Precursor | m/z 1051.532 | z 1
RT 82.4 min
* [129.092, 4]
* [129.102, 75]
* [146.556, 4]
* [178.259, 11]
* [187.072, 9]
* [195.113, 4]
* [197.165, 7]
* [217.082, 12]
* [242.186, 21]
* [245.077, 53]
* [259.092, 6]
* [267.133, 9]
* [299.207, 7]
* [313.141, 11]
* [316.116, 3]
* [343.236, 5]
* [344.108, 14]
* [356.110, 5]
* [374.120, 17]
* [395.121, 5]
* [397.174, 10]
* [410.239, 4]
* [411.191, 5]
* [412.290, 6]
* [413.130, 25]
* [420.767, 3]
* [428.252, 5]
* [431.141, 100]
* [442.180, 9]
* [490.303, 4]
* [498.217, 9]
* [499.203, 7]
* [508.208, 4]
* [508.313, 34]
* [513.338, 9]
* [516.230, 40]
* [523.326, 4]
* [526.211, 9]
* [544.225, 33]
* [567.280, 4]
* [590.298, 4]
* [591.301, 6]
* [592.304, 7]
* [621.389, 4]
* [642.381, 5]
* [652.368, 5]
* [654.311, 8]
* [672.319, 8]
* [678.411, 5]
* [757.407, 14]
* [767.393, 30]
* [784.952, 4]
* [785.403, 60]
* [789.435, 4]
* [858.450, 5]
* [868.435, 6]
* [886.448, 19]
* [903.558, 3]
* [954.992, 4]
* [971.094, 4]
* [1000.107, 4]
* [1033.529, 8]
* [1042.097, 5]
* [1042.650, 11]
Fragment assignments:
267.133: y2 +TF
508.313: y4 +KL
678.411: y6 +GL
245.077: b2 +DE
374.120: b3 +E
431.141: b4 +G
544.225: b5 +L
672.319: b6 +K
785.403: b7 +L
886.448: b8 +T
490.303: y4-18
413.130: b4-18
526.211: b5-18
654.311: b6-18
767.393: b7-18
868.435: b8-18
217.082: a2
516.230: a5
757.407: a7
858.450: a8
1033.529: parent-18
187.072: internal EG
242.186: internal LK
259.092: internal EE
299.207: internal GLK
316.116: internal EEG
343.236: internal KLT
412.290: internal GLKL
428.252: internal EGLK
Candidate sequences: {"DEEGLKLTF": "99%"}
Mods: none; Molecular formula: C47H74N10O17; Explained intensity: 67%; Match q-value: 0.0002; Protein: Chromodomain-helicase-DNA-binding protein 8 (CHD8, Q9HCK8); Residues: 2257-2265; Observed mass: 1050.525 Da; Order not shown by the fragments: D1-E2

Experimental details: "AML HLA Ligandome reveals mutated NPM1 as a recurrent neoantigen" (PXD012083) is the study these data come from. This one is from Homo sapiens. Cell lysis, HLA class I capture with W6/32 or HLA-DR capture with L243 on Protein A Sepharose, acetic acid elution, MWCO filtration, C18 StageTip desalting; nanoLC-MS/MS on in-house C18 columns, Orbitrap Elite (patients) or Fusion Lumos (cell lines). The experiment did not involve protease digestion of the sample. Fragmentation method: HCD.